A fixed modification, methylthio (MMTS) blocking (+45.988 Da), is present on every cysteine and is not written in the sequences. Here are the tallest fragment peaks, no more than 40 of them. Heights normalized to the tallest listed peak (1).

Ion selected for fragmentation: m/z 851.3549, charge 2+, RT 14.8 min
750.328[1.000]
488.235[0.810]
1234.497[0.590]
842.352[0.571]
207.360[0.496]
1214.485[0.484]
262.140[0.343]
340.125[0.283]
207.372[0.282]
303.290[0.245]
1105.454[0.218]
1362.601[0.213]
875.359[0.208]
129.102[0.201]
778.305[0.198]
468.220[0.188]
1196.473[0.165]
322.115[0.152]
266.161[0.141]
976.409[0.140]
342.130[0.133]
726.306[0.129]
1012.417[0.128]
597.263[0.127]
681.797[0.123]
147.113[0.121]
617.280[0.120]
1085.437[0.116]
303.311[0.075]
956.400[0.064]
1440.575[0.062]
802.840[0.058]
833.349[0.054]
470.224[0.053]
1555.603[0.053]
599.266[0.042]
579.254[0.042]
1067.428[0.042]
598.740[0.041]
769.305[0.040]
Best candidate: SDHKEETEEEPEDK, probability 0.99
Monoisotopic mass: 1700.7013 Da
Precursor error: -3.6 ppm
Backbone bonds with an ion: 11 of 13
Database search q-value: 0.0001
Source protein: Nuclear receptor corepressor 2 (Ncor2, Q9WU42)
Position in protein: 863-876
Protein's organism: Mus musculus
Observed mass: 1700.695 Da
Peaks accounted for:
ion	m/z
y1-H2O	129.102
y1	147.113
y2	262.140
int(HK)	266.161
b3-H2O	322.115
b3	340.125
int(PED)	342.130
b4	468.220
y4-H2O	470.224
y4	488.235
b5-H2O	579.254
b5	597.263
b10-H2O++	598.740
y5-H2O	599.266
y5	617.280
y11++	681.797
b6	726.306
y12++	750.328
b13-H2O++	769.305
b13++	778.305
p-H2O++	842.352
y7	875.359
b8	956.400
y8	976.409
b9-H2O	1067.428
b9	1085.437
y9	1105.454
b10-H2O	1196.473
b10	1214.485
y10	1234.497
y11	1362.601
b12	1440.575
b13	1555.603

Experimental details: Species: Mus musculus. Sample conditions: strain: TSGFP trophoblast stem cell line; material: trophoblast stem cells; genotype: Tbl1x-3xFlag overexpression; treatment: PD0325901; dose: 3 µM; extract: anti-FLAG co-immunoprecipitation of nuclear extract, on-bead digest; method: Q Exactive HF. Digested with trypsin. Frag. method: HCD.